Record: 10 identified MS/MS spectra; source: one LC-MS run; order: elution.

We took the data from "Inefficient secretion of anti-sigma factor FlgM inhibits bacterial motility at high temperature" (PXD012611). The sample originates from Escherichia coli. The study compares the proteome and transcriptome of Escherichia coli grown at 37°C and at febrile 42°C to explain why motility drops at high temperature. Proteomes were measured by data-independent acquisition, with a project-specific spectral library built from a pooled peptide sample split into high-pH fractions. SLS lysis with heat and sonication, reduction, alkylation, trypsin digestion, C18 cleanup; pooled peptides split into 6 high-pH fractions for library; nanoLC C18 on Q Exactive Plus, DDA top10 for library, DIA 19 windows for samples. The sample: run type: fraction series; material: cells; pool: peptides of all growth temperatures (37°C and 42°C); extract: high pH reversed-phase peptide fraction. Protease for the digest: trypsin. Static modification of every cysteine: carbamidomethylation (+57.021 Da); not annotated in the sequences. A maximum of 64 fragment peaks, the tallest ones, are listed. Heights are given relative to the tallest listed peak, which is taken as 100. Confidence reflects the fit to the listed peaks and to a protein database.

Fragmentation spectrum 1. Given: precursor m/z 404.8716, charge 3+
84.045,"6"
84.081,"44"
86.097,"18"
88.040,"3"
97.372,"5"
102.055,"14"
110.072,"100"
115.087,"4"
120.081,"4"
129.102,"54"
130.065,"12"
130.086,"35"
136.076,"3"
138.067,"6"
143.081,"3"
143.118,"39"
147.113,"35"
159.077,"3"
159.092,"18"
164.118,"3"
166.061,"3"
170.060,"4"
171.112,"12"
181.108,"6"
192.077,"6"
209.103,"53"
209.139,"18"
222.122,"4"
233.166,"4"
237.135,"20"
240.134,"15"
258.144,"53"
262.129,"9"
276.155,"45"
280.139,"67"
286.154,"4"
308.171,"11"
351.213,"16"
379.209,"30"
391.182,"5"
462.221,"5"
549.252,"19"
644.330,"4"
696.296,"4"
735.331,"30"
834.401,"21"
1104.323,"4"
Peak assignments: 147.113: y1 | 276.155: y2 | 391.182: y3 | 462.221: y4 | 549.252: y5 | 735.331: y6 | 834.401: y7 | 171.112: b2 | 379.209: b4 | 129.102: y1-H2O | 130.086: y1-NH3 | 258.144: y2-H2O | 143.118: a2 | 351.213: a4 | 115.087: int(AA-CO) | 143.081: int(AA) | 159.077: int(SA) | 181.108: int(AH-CO) | 209.103: int(AH) | 209.139: int(HV-CO) | 237.135: int(HV) | 280.139: int(AAH) | 286.154: int(VW) | 308.171: int(AHV) | 84.045: imm. E-H2O | 84.081: imm. K-NH3 | 88.040: imm. D | 102.055: imm. E | 110.072: imm. H | 159.092: imm. W
Top hit: VAAHVWSADEK
Probability: 99%
Mods: none
Elemental formula: C54H81N15O17
Error: -0.4 ppm
From protein: Aldose 1-epimerase (galM, P0A9C3)
Protein positions: 259-269

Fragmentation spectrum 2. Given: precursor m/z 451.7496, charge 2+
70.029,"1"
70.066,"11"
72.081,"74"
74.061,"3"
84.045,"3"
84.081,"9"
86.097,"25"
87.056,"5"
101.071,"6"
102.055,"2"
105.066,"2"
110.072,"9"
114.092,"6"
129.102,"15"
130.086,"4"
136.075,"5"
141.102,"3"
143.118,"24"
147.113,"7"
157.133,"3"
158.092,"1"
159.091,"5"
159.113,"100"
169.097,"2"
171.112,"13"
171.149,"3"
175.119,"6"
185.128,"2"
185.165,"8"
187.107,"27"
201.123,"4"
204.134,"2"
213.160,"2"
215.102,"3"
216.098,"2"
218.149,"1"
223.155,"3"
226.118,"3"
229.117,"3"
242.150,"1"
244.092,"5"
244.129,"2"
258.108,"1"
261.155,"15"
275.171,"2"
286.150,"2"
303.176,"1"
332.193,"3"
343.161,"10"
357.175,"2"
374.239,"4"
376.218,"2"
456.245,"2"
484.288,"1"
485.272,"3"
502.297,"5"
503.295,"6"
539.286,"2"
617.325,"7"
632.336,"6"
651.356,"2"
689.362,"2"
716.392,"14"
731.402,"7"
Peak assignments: 147.113: y1 | 261.155: y2 | 374.239: y3 | 502.297: y4 | 617.325: y5 | 716.392: y6 | 187.107: b2 | 129.102: y1-H2O | 130.086: y1-NH3 | 244.129: y2-NH3 | 484.288: y4-H2O | 485.272: y4-NH3 | 169.097: b2-H2O | 159.113: a2 | 215.102: int(VD) | 216.098: int(DQ-CO) | 242.150: int(QI) | 244.092: int(DQ) | 343.161: int(VDQ) | 357.175: int(DQI) | 456.245: int(VDQI) | 72.081: imm. V | 84.045: imm. Q-NH3 | 84.081: imm. K-NH3 | 86.097: imm. L/I | 87.056: imm. N | 101.071: imm. Q
Top hit: SVVDQINK
Probability: 99%
Mods: none
Elemental formula: C38H67N11O14
Error: -2.5 ppm
From protein: Protein YhjJ (yhjJ, P37648)
Protein positions: 230-237

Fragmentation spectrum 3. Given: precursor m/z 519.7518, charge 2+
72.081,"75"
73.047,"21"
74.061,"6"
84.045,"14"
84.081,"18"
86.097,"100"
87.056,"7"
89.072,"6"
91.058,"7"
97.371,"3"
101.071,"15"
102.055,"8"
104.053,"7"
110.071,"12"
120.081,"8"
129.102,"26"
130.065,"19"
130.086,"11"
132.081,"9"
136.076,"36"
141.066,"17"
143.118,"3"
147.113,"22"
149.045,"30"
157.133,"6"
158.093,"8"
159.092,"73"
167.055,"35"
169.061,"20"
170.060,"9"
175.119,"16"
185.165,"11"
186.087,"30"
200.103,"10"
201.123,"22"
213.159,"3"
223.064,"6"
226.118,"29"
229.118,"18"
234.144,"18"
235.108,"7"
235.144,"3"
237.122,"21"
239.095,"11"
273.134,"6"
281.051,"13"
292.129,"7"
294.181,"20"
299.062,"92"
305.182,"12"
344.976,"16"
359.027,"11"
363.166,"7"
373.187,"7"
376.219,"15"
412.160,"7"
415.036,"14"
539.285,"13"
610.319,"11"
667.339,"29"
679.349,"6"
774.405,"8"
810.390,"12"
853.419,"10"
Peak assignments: 147.113: y1 | 234.144: y2 | 305.182: y3 | 376.219: y4 | 539.285: y5 | 610.319: y6 | 667.339: y7 | 853.419: y8 | 186.087: b2 | 129.102: y1-H2O | 130.086: y1-NH3 | 169.061: b2-NH3 | 412.160: b4-NH3 | 158.093: a2 | 292.129: int(GAY) | 363.166: int(GAYA) | 84.081: imm. K-NH3 | 87.056: imm. N | 136.076: imm. Y | 159.092: imm. W
Top hit: ANWGAYAASK
Probability: 99%
Mods: none
Elemental formula: C47H67N13O14
Error: -3.8 ppm
From protein: Uncharacterized oxidoreductase YciK (yciK, P31808)
Protein positions: 160-169

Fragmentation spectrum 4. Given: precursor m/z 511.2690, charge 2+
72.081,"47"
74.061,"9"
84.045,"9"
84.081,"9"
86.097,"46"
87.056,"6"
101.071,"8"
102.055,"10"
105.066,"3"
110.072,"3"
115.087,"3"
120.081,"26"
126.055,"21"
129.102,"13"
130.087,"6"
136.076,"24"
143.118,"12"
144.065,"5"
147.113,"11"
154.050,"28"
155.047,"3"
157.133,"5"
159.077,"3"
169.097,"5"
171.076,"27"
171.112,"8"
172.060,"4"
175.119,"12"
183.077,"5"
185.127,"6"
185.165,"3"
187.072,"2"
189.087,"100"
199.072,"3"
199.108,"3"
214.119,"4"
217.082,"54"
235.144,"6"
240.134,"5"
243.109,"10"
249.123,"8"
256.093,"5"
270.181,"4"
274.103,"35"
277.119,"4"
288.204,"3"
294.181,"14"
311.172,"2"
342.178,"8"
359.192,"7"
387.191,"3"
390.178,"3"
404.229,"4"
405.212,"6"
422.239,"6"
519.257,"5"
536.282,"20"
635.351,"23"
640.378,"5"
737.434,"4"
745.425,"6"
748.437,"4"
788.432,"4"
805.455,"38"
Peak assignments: 147.113: y1 | 294.181: y2 | 422.239: y3 | 536.282: y4 | 635.351: y5 | 748.437: y6 | 805.455: y7 | 217.082: b2 | 274.103: b3 | 387.191: b4 | 129.102: y1-H2O | 130.087: y1-NH3 | 404.229: y3-H2O | 405.212: y3-NH3 | 519.257: y4-NH3 | 788.432: y7-NH3 | 199.072: b2-H2O | 256.093: b3-H2O | 189.087: a2 | 359.192: a4 | 143.118: int(GL-CO) | 159.077: int(EG-CO) | 171.112: int(GL) | 187.072: int(EG) | 214.119: int(VN) | 243.109: int(NQ) | 270.181: int(GLV) | 342.178: int(VNQ) | 390.178: int(NQF) | 72.081: imm. V | 84.045: imm. E-H2O | 84.081: imm. K-NH3 | 86.097: imm. L/I | 87.056: imm. N | 101.071: imm. Q | 102.055: imm. E | 120.081: imm. F
Top hit: SEGLVNQFK
Probability: 99%
Mods: none
Elemental formula: C45H72N12O15
Error: -0.6 ppm
From protein: Flagellar hook-associated protein 1 (flgK, P33235)
Protein positions: 137-145

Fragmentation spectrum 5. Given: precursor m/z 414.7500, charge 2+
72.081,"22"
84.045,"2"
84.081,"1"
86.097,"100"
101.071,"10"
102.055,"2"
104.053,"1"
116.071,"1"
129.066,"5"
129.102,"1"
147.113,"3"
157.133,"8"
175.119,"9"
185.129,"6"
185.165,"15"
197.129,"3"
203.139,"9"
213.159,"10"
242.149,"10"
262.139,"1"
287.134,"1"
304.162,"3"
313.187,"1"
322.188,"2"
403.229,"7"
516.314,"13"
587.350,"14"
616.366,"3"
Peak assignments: 175.119: y1 | 304.162: y2 | 403.229: y3 | 516.314: y4 | 587.350: y5 | 129.066: b2 | 242.149: b3 | 313.187: b4 | 287.134: y2-NH3 | 101.071: a2 | 157.133: int(AL-CO) | 185.129: int(AL) | 185.165: int(LV-CO) | 213.159: int(LV) | 72.081: imm. V | 84.045: imm. E-H2O | 86.097: imm. L/I | 102.055: imm. E
Top hit: GALALVER
Probability: 99%
Mods: none
Elemental formula: C36H65N11O11
Error: -1.3 ppm
From protein: Molybdate-binding protein ModA (modA, P37329)
Protein positions: 178-185

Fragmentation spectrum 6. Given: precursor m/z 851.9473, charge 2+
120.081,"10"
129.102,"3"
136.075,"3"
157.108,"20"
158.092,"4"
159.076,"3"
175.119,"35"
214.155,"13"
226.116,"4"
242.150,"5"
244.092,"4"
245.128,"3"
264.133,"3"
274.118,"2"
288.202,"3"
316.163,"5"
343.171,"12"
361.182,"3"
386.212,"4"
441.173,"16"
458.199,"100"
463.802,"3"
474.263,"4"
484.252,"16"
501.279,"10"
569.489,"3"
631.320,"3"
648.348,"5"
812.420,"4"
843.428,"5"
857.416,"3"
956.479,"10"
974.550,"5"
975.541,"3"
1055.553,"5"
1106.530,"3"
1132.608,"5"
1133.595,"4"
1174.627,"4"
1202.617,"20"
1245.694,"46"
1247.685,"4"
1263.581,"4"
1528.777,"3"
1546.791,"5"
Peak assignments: 175.119: y1 | 501.279: y5 | 648.348: y6 | 974.550: y10 | 1132.608: y12 | 1245.694: y13 | 1546.791: y16 | 343.171: b3 | 458.199: b4 | 857.416: b9 | 956.479: b10 | 1055.553: b11 | 1202.617: b12 | 1528.777: b16 | 157.108: y1-H2O | 158.092: y1-NH3 | 316.163: y3-NH3 | 386.212: y4-H2O | 484.252: y5-NH3 | 631.320: y6-NH3 | 441.173: b4-NH3 | 1174.627: a12 | 843.428: prec-NH3(2+) | 159.076: int(SA) | 245.128: int(FP) | 120.081: imm. F
Top hit: RGEDISAGAVVFPAGTR
Probability: 99%
Mods: none
Elemental formula: C73H119N23O24
Error: +0.1 ppm
From protein: Molybdopterin molybdenumtransferase (moeA, P12281)
Protein positions: 139-155

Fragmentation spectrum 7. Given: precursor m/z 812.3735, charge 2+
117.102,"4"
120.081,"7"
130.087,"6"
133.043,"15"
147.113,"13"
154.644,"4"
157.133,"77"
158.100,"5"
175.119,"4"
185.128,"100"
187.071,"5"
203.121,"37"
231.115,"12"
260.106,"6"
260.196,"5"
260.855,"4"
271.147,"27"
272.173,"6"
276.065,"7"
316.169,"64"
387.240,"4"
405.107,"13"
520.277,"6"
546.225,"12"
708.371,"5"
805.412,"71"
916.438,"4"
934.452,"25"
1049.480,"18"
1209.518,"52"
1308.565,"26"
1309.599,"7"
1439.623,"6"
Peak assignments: 147.113: y1 | 260.196: y2 | 520.277: y4 | 805.412: y7 | 934.452: y8 | 1049.480: y9 | 1209.518: y10 | 1308.565: y11 | 1439.623: y12 | 185.128: b2 | 316.169: b3 | 130.087: y1-NH3 | 916.438: y8-H2O | 157.133: a2 | 203.121: int(MV-CO) | 231.115: int(MV) | 260.106: int(VC) | 276.065: int(CD) | 405.107: int(CDE) | 546.225: int(PSTME) | 133.043: imm. C(cam)
Top hit: AIMVCDEPSTMELK
Probability: 99%
Mods: only the fixed ones
Elemental formula: C67H114N16O24S3
Error: -1.8 ppm
From protein: Glucosamine-6-phosphate deaminase (nagB, P0A760)
Protein positions: 235-248

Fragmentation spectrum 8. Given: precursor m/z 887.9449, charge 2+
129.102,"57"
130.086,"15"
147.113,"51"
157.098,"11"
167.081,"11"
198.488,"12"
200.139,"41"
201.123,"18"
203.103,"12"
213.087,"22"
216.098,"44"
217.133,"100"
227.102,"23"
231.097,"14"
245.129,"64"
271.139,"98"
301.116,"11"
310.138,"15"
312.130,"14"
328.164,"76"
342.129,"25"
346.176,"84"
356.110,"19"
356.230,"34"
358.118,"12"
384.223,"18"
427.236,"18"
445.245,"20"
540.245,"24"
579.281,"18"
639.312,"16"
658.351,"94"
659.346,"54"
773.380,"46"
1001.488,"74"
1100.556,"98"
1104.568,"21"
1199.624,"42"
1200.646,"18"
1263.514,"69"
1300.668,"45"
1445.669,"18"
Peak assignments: 147.113: y1 | 658.351: y7 | 773.380: y8 | 1001.488: y10 | 1100.556: y11 | 1199.624: y12 | 1300.668: y13 | 231.097: b2 | 129.102: y1-H2O | 130.086: y1-NH3 | 213.087: b2-H2O | 310.138: b3-H2O | 203.103: a2 | 271.139: int(GNV) | 328.164: int(TPF-H2O) | 346.176: int(TPF) | 445.245: int(PFTV)
Top hit: ETPFTVVDIDGPSGNVK
Probability: 99%
Mods: none
Elemental formula: C78H123N19O28
Error: -1.8 ppm
From protein: Protein RacC (racC, P15033)
Protein positions: 36-52

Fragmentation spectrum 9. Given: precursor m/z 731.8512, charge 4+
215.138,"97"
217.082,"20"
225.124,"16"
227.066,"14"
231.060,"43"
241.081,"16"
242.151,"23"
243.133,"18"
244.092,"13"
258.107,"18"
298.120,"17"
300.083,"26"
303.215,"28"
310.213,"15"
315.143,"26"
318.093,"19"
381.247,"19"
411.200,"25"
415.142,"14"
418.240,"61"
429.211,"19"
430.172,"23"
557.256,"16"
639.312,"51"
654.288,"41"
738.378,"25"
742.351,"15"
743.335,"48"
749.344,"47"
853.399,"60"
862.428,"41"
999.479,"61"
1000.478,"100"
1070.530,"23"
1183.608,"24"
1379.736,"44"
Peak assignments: 303.215: y2 | 418.240: y3 | 749.344: y6 | 862.428: y7 | 999.479: y8 | 1070.530: y9 | 1183.608: y10 | 1379.736: y12 | 243.133: b2 | 429.211: b3 | 743.335: b6 | 225.124: b2-H2O | 411.200: b3-H2O | 654.288: b5-H2O | 215.138: a2 | 217.082: int(DT) | 231.060: int(DD) | 242.151: int(LQ) | 244.092: int(QD) | 258.107: int(QE) | 310.213: int(PVL) | 315.143: int(WQ) | 430.172: int(WQD)
Top hit: ELWQDALQEDDTTPVLAHLSEDDRK
Probability: 90%
Mods: none
Elemental formula: C125H194N34O47
Error: -2.7 ppm
From protein: Bifunctional glutamine synthetase adenylyltransferase/adenylyl-removing enzyme (glnE, Q8XBM3)
Protein positions: 454-478

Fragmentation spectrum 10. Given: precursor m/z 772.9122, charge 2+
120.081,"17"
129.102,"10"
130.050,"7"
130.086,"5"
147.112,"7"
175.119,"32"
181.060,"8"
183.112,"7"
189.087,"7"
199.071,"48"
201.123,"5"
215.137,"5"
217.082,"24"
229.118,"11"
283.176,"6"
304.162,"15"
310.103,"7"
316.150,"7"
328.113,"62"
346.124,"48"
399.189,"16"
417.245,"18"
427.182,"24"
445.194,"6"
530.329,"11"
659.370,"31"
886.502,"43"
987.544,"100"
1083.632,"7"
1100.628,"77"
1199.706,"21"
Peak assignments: 175.119: y1 | 304.162: y2 | 417.245: y3 | 530.329: y4 | 659.370: y5 | 886.502: y7 | 987.544: y8 | 1100.628: y9 | 1199.706: y10 | 217.082: b2 | 346.124: b3 | 445.194: b4 | 199.071: b2-H2O | 328.113: b3-H2O | 427.182: b4-H2O | 189.087: a2 | 201.123: int(EV-CO) | 215.137: int(LT) | 229.118: int(EV) | 316.150: int(SEV)
Top hit: ESEVLTNLEILER
Probability: 99%
Mods: none
Elemental formula: C66H113N17O25
Error: +0.3 ppm
From protein: Uncharacterized oxidoreductase YhhX (yhhX, P46853)
Protein positions: 319-331